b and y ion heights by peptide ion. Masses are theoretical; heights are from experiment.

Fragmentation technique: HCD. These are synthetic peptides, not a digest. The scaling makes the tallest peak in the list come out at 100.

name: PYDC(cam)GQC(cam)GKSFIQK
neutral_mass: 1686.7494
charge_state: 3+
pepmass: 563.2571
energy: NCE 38
moz: [147.11, 261.12, 275.17, 376.15, 388.26, 484.26, 535.32, 536.18, 548.28, 576.80, 577.22, 593.20, 622.36, 650.76, 656.81, 714.32, 721.26, 750.45, 795.86, 807.47, 881.29, 938.31, 967.50, 1066.41, 1095.56, 1152.58, 1312.61]
intensity: [100.0, 43.6, 53.9, 64.1, 25.6, 10.3, 17.9, 24.4, 3.8, 16.7, 26.9, 20.5, 55.1, 7.7, 29.5, 29.5, 21.8, 16.7, 19.2, 46.1, 9.0, 6.4, 46.1, 7.7, 3.8, 23.1, 5.1]
label: ["y1+", "b2+", "y2+", "b3+", "y3+", "y8++", "y4+", "b4+", "y9++", "y10++", "b10++", "b5+", "y5+", "b11++", "y11++", "y12++", "b6+", "y6+", "y13++", "y7+", "b7+", "b8+", "y8+", "b9+", "y9+", "y10+", "y11+"]

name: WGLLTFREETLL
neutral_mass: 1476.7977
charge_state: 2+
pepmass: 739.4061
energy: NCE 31
moz: [132.10, 244.11, 245.19, 357.19, 470.28, 566.79, 571.32, 617.32, 760.42, 874.49, 907.49, 1003.54, 1008.54, 1121.62, 1132.58, 1233.63, 1291.73, 1346.71]
intensity: [15.0, 100.0, 26.0, 62.0, 9.0, 6.0, 3.0, 15.0, 12.0, 5.0, 33.0, 5.0, 86.0, 63.0, 20.0, 37.0, 36.0, 12.0]
label: ["y1+", "b2+", "y2+", "b3+", "b4+", "b9++", "b5+", "b10++", "y6+", "b7+", "y7+", "b8+", "y8+", "y9+", "b9+", "b10+", "y11+", "b11+"]

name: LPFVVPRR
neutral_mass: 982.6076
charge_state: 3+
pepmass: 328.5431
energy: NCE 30
moz: [175.12, 211.14, 214.64, 264.17, 313.71, 387.24, 428.27, 435.77, 527.34, 626.41, 773.48]
intensity: [34.0, 2.0, 9.0, 11.0, 26.0, 100.0, 27.0, 48.0, 12.0, 10.0, 6.0]
label: ["y1+", "b2+", "y3++", "y4++", "y5++", "y6++", "y3+", "y7++", "y4+", "y5+", "y6+"]

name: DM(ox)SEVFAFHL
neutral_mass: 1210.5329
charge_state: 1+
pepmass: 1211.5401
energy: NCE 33
moz: [263.07, 269.16, 350.10, 416.23, 479.14, 487.27, 578.21, 634.33, 725.28, 733.40, 796.32, 862.45, 943.39, 949.48, 1080.45, 1096.51]
intensity: [14.0, 100.0, 7.0, 41.0, 17.0, 27.0, 13.0, 26.0, 6.0, 9.0, 11.0, 3.0, 5.0, 4.0, 5.0, 1.0]
label: ["b2+", "y2+", "b3+", "y3+", "b4+", "y4+", "b5+", "y5+", "b6+", "y6+", "b7+", "y7+", "b8+", "y8+", "b9+", "y9+"]

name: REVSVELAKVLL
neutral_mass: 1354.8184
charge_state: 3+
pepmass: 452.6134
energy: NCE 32
moz: [132.10, 236.63, 245.19, 286.15, 328.74, 344.25, 350.68, 385.22, 407.23, 472.25, 472.35, 506.79, 543.39, 556.33, 571.32, 612.87, 656.47, 700.36, 785.51, 813.45, 884.48, 1012.58]
intensity: [27.0, 3.0, 8.0, 6.0, 3.0, 2.0, 2.0, 15.0, 1.0, 100.0, 16.0, 1.0, 27.0, 20.0, 92.0, 7.0, 20.0, 88.0, 9.0, 11.0, 26.0, 5.0]
label: ["y1+", "b4++", "y2+", "b2+", "y6++", "y3+", "b6++", "b3+", "b7++", "b4+", "y4+", "b9++", "y5+", "b10++", "b5+", "b11++", "y6+", "b6+", "y7+", "b7+", "b8+", "b9+"]

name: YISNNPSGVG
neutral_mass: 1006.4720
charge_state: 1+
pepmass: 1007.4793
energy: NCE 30
moz: [175.11, 232.13, 277.15, 319.16, 364.19, 416.21, 478.23, 592.27, 644.30, 689.33, 731.33, 776.36, 833.38, 932.45]
intensity: [1.0, 2.0, 13.0, 6.0, 6.0, 100.0, 5.0, 26.0, 4.0, 2.0, 5.0, 2.0, 5.0, 5.0]
label: ["y2+", "y3+", "b2+", "y4+", "b3+", "y5+", "b4+", "b5+", "y7+", "b6+", "y8+", "b7+", "b8+", "b9+"]